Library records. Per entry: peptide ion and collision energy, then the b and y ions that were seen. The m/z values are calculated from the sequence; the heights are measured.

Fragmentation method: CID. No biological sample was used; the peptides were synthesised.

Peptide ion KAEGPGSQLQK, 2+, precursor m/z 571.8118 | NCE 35
- picco 200.139 int. 0.09 "b2"
- picco 242.132 int. 0.02 "b5++"
- picco 275.171 int. 0.10 "y2"
- picco 302.177 int. 0.01 "y5++"
- picco 314.158 int. 0.03 "b7++"
- picco 329.182 int. 0.20 "b3"
- picco 378.188 int. 0.07 "b8++"
- picco 379.214 int. 0.07 "y7++"
- picco 386.203 int. 0.15 "b4"
- picco 388.255 int. 0.11 "y3"
- picco 407.725 int. 0.08 "y8++"
- picco 472.246 int. 0.07 "y9++"
- picco 483.256 int. 0.08 "b5"
- picco 498.759 int. 0.30 "b10++"
- picco 507.764 int. 0.82 "y10++"
- picco 516.314 int. 0.16 "y4"
- picco 540.278 int. 0.58 "b6"
- picco 603.346 int. 0.08 "y5"
- picco 627.310 int. 0.13 "b7"
- picco 660.367 int. 0.06 "y6"
- picco 755.368 int. 0.24 "b8"
- picco 757.420 int. 0.47 "y7"
- picco 814.442 int. 1.00 "y8"
- picco 868.452 int. 0.39 "b9"
- picco 943.484 int. 0.41 "y9"
- picco 996.511 int. 0.36 "b10"
- picco 1014.521 int. 0.71 "y10"

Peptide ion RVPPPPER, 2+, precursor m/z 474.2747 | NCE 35
- picco 175.119 int. 0.46 "y1"
- picco 225.645 int. 0.13 "b4++"
- picco 249.637 int. 0.06 "y4++"
- picco 256.177 int. 0.30 "b2"
- picco 274.171 int. 0.07 "b5++"
- picco 298.164 int. 0.09 "y5++"
- picco 304.162 int. 0.02 "y2"
- picco 322.698 int. 0.02 "b6++"
- picco 346.690 int. 0.34 "y6++"
- picco 353.230 int. 0.07 "b3"
- picco 387.219 int. 0.05 "b7++"
- picco 396.224 int. 0.05 "y7++"
- picco 401.214 int. 0.07 "y3"
- picco 450.282 int. 0.20 "b4"
- picco 498.267 int. 0.20 "y4"
- picco 547.335 int. 0.12 "b5"
- picco 595.320 int. 0.11 "y5"
- picco 644.388 int. 0.03 "b6"
- picco 692.373 int. 1.00 "y6"
- picco 773.430 int. 0.82 "b7"
- picco 791.441 int. 0.52 "y7"

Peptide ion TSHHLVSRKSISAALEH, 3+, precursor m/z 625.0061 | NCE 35
- picco 189.087 int. 0.01 "b2"
- picco 232.106 int. 0.01 "b4++"
- picco 235.124 int. 0.04 "y4++"
- picco 285.119 int. 0.04 "y2"
- picco 314.158 int. 0.01 "y6++"
- picco 326.146 int. 0.05 "b3"
- picco 338.182 int. 0.01 "b6++"
- picco 381.698 int. 0.01 "b7++"
- picco 398.203 int. 0.03 "y3"
- picco 414.217 int. 0.02 "y8++"
- picco 459.749 int. 0.02 "b8++"
- picco 463.205 int. 0.05 "b4"
- picco 469.241 int. 0.04 "y4"
- picco 478.264 int. 0.03 "y9++"
- picco 523.796 int. 0.07 "b9++"
- picco 540.278 int. 0.06 "y5"
- picco 556.315 int. 0.12 "y10++"
- picco 567.312 int. 0.05 "b10++"
- picco 576.289 int. 0.10 "b5"
- picco 627.310 int. 0.01 "y6"
- picco 649.365 int. 0.12 "y12++"
- picco 667.370 int. 0.03 "b12++"
- picco 675.357 int. 0.05 "b6"
- picco 702.889 int. 0.04 "b13++"
- picco 705.907 int. 0.25 "y13++"
- picco 738.408 int. 0.12 "b14++"
- picco 740.394 int. 0.04 "y7"
- picco 762.389 int. 0.02 "b7"
- picco 774.436 int. 0.47 "y14++"
- picco 794.950 int. 0.18 "b15++"
- picco 827.426 int. 0.07 "y8"
- picco 842.966 int. 0.05 "y15++"
- picco 859.471 int. 1.00 "b16++"
- picco 886.482 int. 0.01 "y16++"
- picco 918.490 int. 0.01 "b8"
- picco 955.521 int. 0.02 "y9"
- picco 1046.585 int. 0.01 "b9"
- picco 1111.622 int. 0.01 "y10"
- picco 1133.617 int. 0.01 "b10"
- picco 1198.654 int. 0.01 "y11"
- picco 1246.702 int. 0.01 "b11"
- picco 1297.722 int. 0.01 "y12"
- picco 1404.771 int. 0.01 "b13"
- picco 1410.806 int. 0.01 "y13"